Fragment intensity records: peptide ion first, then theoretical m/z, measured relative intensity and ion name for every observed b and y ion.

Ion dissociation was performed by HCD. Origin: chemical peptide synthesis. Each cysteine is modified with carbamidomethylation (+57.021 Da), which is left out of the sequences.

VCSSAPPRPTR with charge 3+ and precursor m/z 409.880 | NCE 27
175.12/0.020 = y1,
260.11/0.060 = b2,
362.22/0.080 = y6++,
397.74/0.030 = y7++,
441.25/0.110 = y8++,
484.77/1.000 = y9++,
564.78/0.680 = y10++

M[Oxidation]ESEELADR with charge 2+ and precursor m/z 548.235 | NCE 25
175.12/0.095 = y1,
277.09/0.560 = b2,
290.15/0.143 = y2,
361.18/0.345 = y3,
364.12/0.131 = b3,
410.20/0.024 = y7++,
474.27/0.274 = y4,
493.16/0.071 = b4,
603.31/0.262 = y5,
622.20/0.083 = b5,
732.35/0.286 = y6,
735.29/0.048 = b6,
806.32/0.024 = b7,
819.38/1.000 = y7,
921.35/0.024 = b8,
948.43/0.131 = y8

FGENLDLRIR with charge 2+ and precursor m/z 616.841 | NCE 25
175.12/0.270 = y1,
205.10/0.050 = b2,
288.20/0.070 = y2,
334.14/0.050 = b3,
336.71/0.010 = y5++,
393.25/0.020 = y6++,
444.30/0.040 = y3,
448.18/0.050 = b4,
450.27/0.650 = y7++,
514.80/0.080 = y8++,
543.31/0.080 = y9++,
557.39/1.000 = y4,
561.27/0.060 = b5,
672.42/0.080 = y5,
676.29/0.600 = b6,
785.50/0.030 = y6,
789.38/0.020 = b7,
945.48/0.080 = b8,
1058.56/0.150 = b9

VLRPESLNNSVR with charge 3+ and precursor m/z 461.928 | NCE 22
175.12/0.070 = y1,
213.16/0.093 = b2,
238.13/0.047 = y4++,
274.19/0.093 = y2,
295.16/0.163 = y5++,
298.18/0.047 = b5++,
341.70/0.140 = b6++,
351.70/0.070 = y6++,
361.22/0.256 = y3,
369.26/0.070 = b3,
398.24/0.163 = b7++,
455.26/0.233 = b8++,
475.26/0.582 = y4,
508.26/0.047 = y9++,
512.28/0.186 = b9++,
555.80/0.047 = b10++,
586.31/0.535 = y10++,
589.31/1.000 = y5,
595.36/0.116 = b5,
642.85/0.442 = y11++,
682.39/0.721 = b6,
702.39/0.047 = y6,
795.47/0.349 = b7,
909.52/0.093 = b8

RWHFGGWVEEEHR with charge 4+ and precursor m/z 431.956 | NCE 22
156.59/0.160 = y2++,
175.12/0.180 = y1,
221.11/0.170 = y3++,
240.63/0.260 = b3++,
285.64/0.190 = y4++,
309.82/0.060 = b7+++,
312.18/0.400 = y2,
314.16/0.170 = b4++,
342.67/0.140 = b5++,
350.16/0.150 = y5++,
371.18/0.140 = b6++,
385.85/0.030 = b9+++,
399.69/0.190 = y6++,
415.86/0.340 = y10+++,
441.22/0.430 = y3,
461.55/0.040 = y11+++,
464.22/1.000 = b7++,
480.25/0.730 = b3,
492.73/0.080 = y7++,
513.76/0.810 = b8++,
517.57/0.040 = b12+++,
521.24/0.200 = y8++,
523.57/0.060 = y12+++,
549.75/0.630 = y9++,
570.26/0.820 = y4,
578.28/0.620 = b9++,
623.29/0.240 = y10++,
627.32/0.020 = b4,
642.80/0.300 = b10++,
699.31/0.480 = y5,
707.32/0.060 = b11++,
741.36/0.120 = b6,
798.37/0.120 = y6,
927.44/0.080 = b7,
1026.51/0.020 = b8

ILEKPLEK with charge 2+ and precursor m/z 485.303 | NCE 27
147.11/0.230 = y1,
227.18/0.410 = b2,
276.16/0.050 = y2,
356.22/0.060 = b3,
372.22/0.060 = y6++,
428.76/0.560 = y7++,
484.31/0.020 = b4,
486.29/0.400 = y4,
581.37/0.010 = b5,
614.39/0.210 = y5,
694.45/0.040 = b6,
743.43/1.000 = y6,
823.49/0.140 = b7,
856.51/0.390 = y7

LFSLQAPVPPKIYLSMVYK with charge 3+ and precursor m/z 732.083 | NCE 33
147.11/0.090 = y1,
261.16/0.290 = b2,
310.18/0.230 = y2,
348.19/0.150 = b3,
409.24/0.050 = y3,
540.29/0.030 = y4,
572.83/0.020 = y9++,
621.35/0.070 = y10++,
627.32/0.060 = y5,
660.37/0.030 = b6,
669.88/1.000 = y11++,
740.40/0.050 = y6,
767.94/0.100 = y13++,
803.46/0.250 = y14++,
867.49/0.110 = y15++,
903.46/0.090 = y7,
924.03/0.070 = y16++,
967.54/0.280 = y17++,
1016.55/0.060 = y8,
1041.08/0.060 = y18++,
1144.64/0.030 = y9,
1241.70/0.080 = y10,
1338.75/0.320 = y11,
1534.87/0.110 = y13,
1605.91/0.020 = y14

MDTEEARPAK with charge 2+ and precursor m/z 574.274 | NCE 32
147.11/0.180 = y1,
218.15/0.040 = y2,
247.07/0.800 = b2,
315.20/0.300 = y3,
336.20/0.040 = y6++,
348.12/0.240 = b3,
400.72/0.060 = y7++,
451.24/1.000 = y8++,
471.30/0.200 = y4,
477.16/0.060 = b4,
501.22/0.030 = b9++,
508.75/0.450 = y9++,
542.34/0.650 = y5,
606.21/0.030 = b5,
671.38/0.980 = y6,
800.43/0.660 = y7,
833.35/0.230 = b7,
901.47/1.000 = y8,
1001.44/0.120 = b9,
1016.50/0.740 = y9

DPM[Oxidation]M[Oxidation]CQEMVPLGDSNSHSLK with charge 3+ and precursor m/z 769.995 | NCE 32
147.11/0.080 = y1,
347.23/0.060 = y3,
360.12/0.040 = b3,
472.73/0.050 = y9++,
484.29/0.040 = y4,
507.16/0.070 = b4,
529.27/0.070 = y10++,
571.32/0.040 = y5,
577.79/0.520 = y11++,
667.19/0.070 = b5,
685.36/0.050 = y6,
772.39/0.160 = y7,
795.25/0.140 = b6,
887.42/0.100 = y8,
924.29/0.590 = b7,
944.44/0.610 = y9,
1055.33/0.320 = b8,
1057.53/0.250 = y10,
1154.58/1.000 = y11,
1253.65/0.050 = y12

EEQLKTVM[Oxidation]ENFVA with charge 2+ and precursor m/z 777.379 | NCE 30
189.12/0.380 = y2,
259.09/0.140 = b2,
387.15/0.310 = b3,
500.24/0.190 = b4,
552.77/0.120 = b9++,
609.79/0.330 = b10++,
683.32/1.000 = b11++,
828.45/0.170 = b7,
975.48/0.130 = b8,
1104.52/0.130 = b9,
1218.57/0.350 = b10,
1365.64/0.090 = b11

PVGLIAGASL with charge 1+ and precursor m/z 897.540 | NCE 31
197.13/0.150 = b2,
219.13/0.050 = y2,
254.15/0.520 = b3,
367.23/1.000 = b4,
418.23/0.040 = y5,
480.32/0.380 = b5,
531.31/0.080 = y6,
551.36/0.280 = b6,
608.38/0.100 = b7,
679.41/0.160 = b8,
766.45/0.090 = b9

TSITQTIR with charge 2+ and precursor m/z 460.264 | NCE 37
175.12/1.000 = y1,
189.09/0.150 = b2,
288.20/0.100 = y2,
389.25/0.090 = y3,
403.22/0.020 = b4,
517.31/0.210 = y4,
618.36/0.700 = y5,
731.44/0.320 = y6,
818.47/0.150 = y7